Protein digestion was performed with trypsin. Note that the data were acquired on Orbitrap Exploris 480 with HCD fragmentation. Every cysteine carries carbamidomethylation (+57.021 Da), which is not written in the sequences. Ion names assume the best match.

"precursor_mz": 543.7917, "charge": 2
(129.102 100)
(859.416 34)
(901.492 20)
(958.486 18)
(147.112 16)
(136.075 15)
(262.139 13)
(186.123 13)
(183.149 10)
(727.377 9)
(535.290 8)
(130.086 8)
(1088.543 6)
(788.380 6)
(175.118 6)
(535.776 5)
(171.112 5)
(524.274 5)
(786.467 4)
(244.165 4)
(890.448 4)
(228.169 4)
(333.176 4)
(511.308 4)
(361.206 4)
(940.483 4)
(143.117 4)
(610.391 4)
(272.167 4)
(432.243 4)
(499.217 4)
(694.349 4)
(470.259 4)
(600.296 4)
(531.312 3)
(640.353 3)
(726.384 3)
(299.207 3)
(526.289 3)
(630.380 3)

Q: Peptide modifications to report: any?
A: No reportable modification.

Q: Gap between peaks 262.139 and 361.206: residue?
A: Peak-to-peak difference 99.067; matches valine (V), residue mass 99.068.

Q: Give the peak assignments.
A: 147.112 y1+ +K, 262.139 y2+ +D, 361.206 y3+ +V, 524.274 y4+ +Y, 788.380 y6+ +TY, 859.416 y7+ +A, 958.486 y8+ +V, 228.169 b2+ +KV, 299.207 b3+ +A, 726.384 b6+ +TYY, 940.483 b8+ +VD, 129.102 y1-H2O+, 130.086 y1-NH3+, 499.217 ATYY internal, 136.075 Imm-Y

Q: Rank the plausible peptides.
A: KVATYYVDK - 0.90

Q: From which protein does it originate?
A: Very long-chain specific acyl-CoA dehydrogenase, mitochondrial (acdh-12, Q19057), residues 559 to 567.

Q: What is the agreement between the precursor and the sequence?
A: The deviation from the calculated m/z of 543.7951 is -6.3 ppm.

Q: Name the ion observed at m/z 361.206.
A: m/z 361.206 is assigned as y3+, that is, the last 3 residues (VDK), charge 1+.